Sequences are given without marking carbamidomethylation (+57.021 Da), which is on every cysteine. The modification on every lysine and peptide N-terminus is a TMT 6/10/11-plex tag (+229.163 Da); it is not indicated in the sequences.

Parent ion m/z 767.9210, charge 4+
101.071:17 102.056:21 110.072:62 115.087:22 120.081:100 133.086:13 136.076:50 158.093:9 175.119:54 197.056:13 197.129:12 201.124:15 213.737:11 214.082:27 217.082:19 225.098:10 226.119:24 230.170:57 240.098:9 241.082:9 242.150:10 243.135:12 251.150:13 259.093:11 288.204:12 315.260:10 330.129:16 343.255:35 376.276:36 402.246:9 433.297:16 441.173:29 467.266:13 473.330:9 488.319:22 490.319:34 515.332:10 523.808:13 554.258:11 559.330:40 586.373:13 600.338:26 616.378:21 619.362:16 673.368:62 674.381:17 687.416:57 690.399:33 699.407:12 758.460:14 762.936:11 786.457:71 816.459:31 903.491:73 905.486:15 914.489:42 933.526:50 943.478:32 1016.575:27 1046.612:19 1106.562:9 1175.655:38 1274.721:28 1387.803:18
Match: LTDNIFLEVLHSTDPQLSEAQSILR
P(correct): 0.99
PTMs: only the fixed ones; Elemental formula: C133[13C]4H223N34[15N]O44; Monoisotopic mass: 3067.6393 Da; Precursor mass error: +5.1 ppm; Bond coverage: 19 of 24; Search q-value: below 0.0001; Species: Mus musculus; Residues whose order the peaks leave open: T2-D3, S12-D14, P15-Q16, S22-I23
Peak annotations:
- 175.119: y1
- 288.204: y2
- 488.319: y4
- 616.378: y5
- 687.416: y6
- 816.459: y7
- 903.491: y8
- 1016.575: y9
- 343.255: b1
- 559.330: b3
- 673.368: b4
- 786.457: b5
- 933.526: b6
- 1046.612: b7
- 1175.655: b8
- 1274.721: b9
- 1387.803: b10
- 762.936: b11^2+
- 914.489: b14^2+
- 158.093: y1-NH3
- 905.486: b14-H2O^2+
- 315.260: a1
- 758.460: a5
- 201.124: LS internal
- 217.082: TD internal
- 225.098: HS internal
- 226.119: PQ internal
- 242.150: QL internal
- 243.135: LE internal
- 251.150: LH internal
- 441.173: HSTD internal
- 101.071: Imm-Q
- 102.056: Imm-E
- 110.072: Imm-H
- 120.081: Imm-F
- 230.170: tag ion

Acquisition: Organism of origin: Mus musculus. Digestion enzyme: trypsin. The instrument in this experiment was Q Exactive HF.